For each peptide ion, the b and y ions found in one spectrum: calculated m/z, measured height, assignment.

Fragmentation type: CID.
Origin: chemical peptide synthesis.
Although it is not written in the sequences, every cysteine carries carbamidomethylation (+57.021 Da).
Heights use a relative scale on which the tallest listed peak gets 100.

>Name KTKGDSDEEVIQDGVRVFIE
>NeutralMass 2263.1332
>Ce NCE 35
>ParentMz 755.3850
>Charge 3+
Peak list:
230.150;1 "b2+",
261.145;9 "y2+",
265.650;1 "b5++",
309.166;1 "b6++",
332.195;1 "y5++",
358.245;3 "b3+",
408.213;5 "y3+",
410.240;1 "y7++",
415.266;3 "b4+",
431.201;1 "b8++",
507.281;3 "y4+",
530.293;3 "b5+",
531.783;6 "y9++",
545.257;8 "b10++",
588.325;6 "y10++",
601.799;13 "b11++",
617.325;7 "b6+",
637.859;19 "y11++",
663.382;19 "y5+",
665.828;19 "b12++",
702.380;6 "y12++",
723.341;27 "b13++",
732.352;7 "b7+",
762.451;3 "y6+",
801.386;16 "b15++",
819.472;8 "y7+",
824.415;3 "y14++",
861.395;3 "b8+",
867.931;2 "y15++",
879.437;26 "b16++",
925.444;3 "y16++",
928.971;42 "b17++",
934.499;16 "y8+",
990.437;4 "b9+",
1002.505;100 "b18++",
1018.003;3 "y18++",
1059.047;37 "b19++",
1062.558;12 "y9+",
1068.526;14 "y19++",
1089.506;5 "b10+",
1175.642;6 "y10+",
1202.590;4 "b11+",
1274.710;1 "y11+",
1330.649;1 "b12+",
1445.675;1 "b13+"

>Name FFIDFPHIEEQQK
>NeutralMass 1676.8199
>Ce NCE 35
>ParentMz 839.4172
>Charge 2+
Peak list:
275.171;1 "y2+",
295.144;10 "b2+",
403.230;2 "y3+",
408.228;2 "b3+",
456.233;8 "y7++",
504.759;7 "y8++",
509.263;1 "b8++",
523.255;12 "b4+",
532.273;6 "y4+",
578.293;8 "y9++",
635.807;11 "y10++",
661.315;19 "y5+",
670.324;8 "b5+",
692.349;29 "y11++",
702.335;1 "b11++",
765.883;9 "y12++",
766.364;9 "b12++",
767.376;3 "b6+",
774.399;8 "y6+",
904.435;6 "b7+",
911.458;9 "y7+",
1008.511;100 "y8+",
1017.519;12 "b8+",
1146.562;9 "b9+",
1155.579;29 "y9+",
1270.606;19 "y10+",
1275.604;8 "b10+",
1383.690;8 "y11+",
1403.663;4 "b11+",
1530.759;1 "y12+",
1531.722;5 "b12+"

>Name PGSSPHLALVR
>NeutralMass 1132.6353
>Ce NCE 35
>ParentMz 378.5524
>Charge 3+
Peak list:
155.081;3 "b2+",
175.119;4 "y1+",
194.139;1 "y3++",
242.114;1 "b3+",
274.187;4 "y2+",
282.132;83 "b6++",
286.200;3 "y5++",
329.146;8 "b4+",
338.674;35 "b7++",
354.729;8 "y6++",
387.271;16 "y3+",
403.256;17 "y7++",
426.198;13 "b5+",
430.735;4 "b9++",
446.772;5 "y8++",
458.309;60 "y4+",
480.269;3 "b10++",
490.288;20 "y9++",
518.799;100 "y10++",
563.257;16 "b6+",
571.393;44 "y5+",
676.341;1 "b7+",
708.452;1 "y6+",
747.378;1 "b8+",
805.504;2 "y7+",
860.462;1 "b9+",
892.536;1 "y8+"

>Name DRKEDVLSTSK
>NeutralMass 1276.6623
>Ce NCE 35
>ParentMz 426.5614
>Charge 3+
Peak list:
147.113;14 "y1+",
168.100;1 "y3++",
234.145;18 "y2+",
265.140;14 "b4++",
268.158;6 "y5++",
272.135;8 "b2+",
317.692;7 "y6++",
322.654;83 "b5++",
335.193;15 "y3+",
372.188;38 "b6++",
400.230;42 "b3+",
422.225;1 "y4+",
428.730;1 "b7++",
439.727;3 "y8++",
472.246;14 "b8++",
503.774;10 "y9++",
522.770;7 "b9++",
529.273;19 "b4+",
535.309;100 "y5+",
566.286;27 "b10++",
581.825;4 "y10++",
634.377;40 "y6+",
644.300;24 "b5+",
743.368;10 "b6+",
749.404;6 "y7+",
856.452;3 "b7+",
878.447;1 "y8+",
943.484;1 "b8+"

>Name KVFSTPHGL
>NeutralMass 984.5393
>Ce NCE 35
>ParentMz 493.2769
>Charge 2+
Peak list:
189.123;6 "y2+",
212.121;1 "y4++",
228.171;12 "b2+",
282.163;2 "b5++",
306.161;1 "y6++",
326.182;11 "y3+",
375.239;10 "b3+",
379.695;3 "y7++",
399.219;68 "b7++",
423.235;24 "y4+",
427.730;46 "b8++",
429.229;2 "y8++",
462.271;8 "b4+",
524.283;8 "y5+",
563.319;14 "b5+",
611.315;25 "y6+",
660.372;8 "b6+",
758.383;100 "y7+",
797.430;13 "b7+",
854.452;3 "b8+",
857.452;64 "y8+"

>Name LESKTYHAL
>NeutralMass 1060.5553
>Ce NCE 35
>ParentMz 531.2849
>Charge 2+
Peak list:
203.139;11 "y2+",
243.134;48 "b2+",
252.134;1 "y4++",
330.166;9 "b3+",
340.198;12 "y3+",
361.690;2 "b6++",
366.706;1 "y6++",
410.222;99 "y7++",
430.219;50 "b7++",
458.261;5 "b4+",
474.743;92 "y8++",
503.261;9 "y4+",
559.309;4 "b5+",
604.309;29 "y5+",
722.372;6 "b6+",
732.404;10 "y6+",
819.436;100 "y7+",
859.431;24 "b7+",
930.468;2 "b8+",
948.479;7 "y8+"

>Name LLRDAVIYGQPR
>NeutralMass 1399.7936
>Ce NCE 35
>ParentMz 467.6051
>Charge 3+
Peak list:
175.119;1 "y1+",
227.175;1 "b2+",
229.130;2 "y4++",
272.172;14 "y2+",
285.174;1 "b5++",
310.661;86 "y5++",
334.708;25 "b6++",
367.203;74 "y6++",
383.277;2 "b3+",
391.250;95 "b7++",
400.230;12 "y3+",
452.256;1 "y8++",
457.252;88 "y4+",
472.782;3 "b8++",
501.293;13 "b9++",
509.769;1 "y9++",
565.322;20 "b10++",
569.341;2 "b5+",
587.820;3 "y10++",
620.315;100 "y5+",
644.362;3 "y11++",
668.409;73 "b6+",
733.399;13 "y6+",
781.493;48 "b7+",
832.468;5 "y7+",
903.505;1 "y8+",
944.556;2 "b8+"

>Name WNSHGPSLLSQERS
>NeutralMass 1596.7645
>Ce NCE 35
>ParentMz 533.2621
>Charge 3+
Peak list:
196.100;1 "y3++",
260.130;2 "y4++",
262.151;3 "y2+",
263.114;1 "b4++",
291.625;1 "b5++",
301.130;2 "b2+",
303.646;16 "y5++",
340.151;1 "b6++",
360.188;14 "y6++",
383.667;1 "b7++",
388.162;1 "b3+",
391.194;18 "y3+",
416.730;3 "y7++",
440.209;12 "b8++",
460.246;1 "y8++",
496.751;40 "b9++",
508.772;3 "y9++",
519.252;28 "y4+",
525.220;9 "b4+",
537.283;1 "y10++",
540.267;1 "b10++",
582.242;1 "b5+",
604.296;5 "b11++",
605.812;3 "y11++",
606.284;100 "y5+",
649.328;11 "y12++",
668.818;4 "b12++",
679.295;1 "b6+",
706.350;11 "y13++",
719.368;20 "y6+",
746.868;6 "b13++",
766.327;3 "b7+",
832.452;2 "y7+",
879.411;14 "b8+",
919.484;1 "y8+",
992.495;6 "b9+",
1016.537;1 "y9+",
1073.559;1 "y10+",
1079.527;1 "b10+"

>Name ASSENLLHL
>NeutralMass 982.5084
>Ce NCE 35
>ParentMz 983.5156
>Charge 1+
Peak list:
375.151;1 "b4+",
382.245;9 "y3+",
489.194;1 "b5+",
495.329;5 "y4+",
602.278;7 "b6+",
609.372;11 "y5+",
715.362;16 "b7+",
738.414;3 "y6+",
825.446;10 "y7+",
852.421;100 "b8+",
912.479;1 "y8+"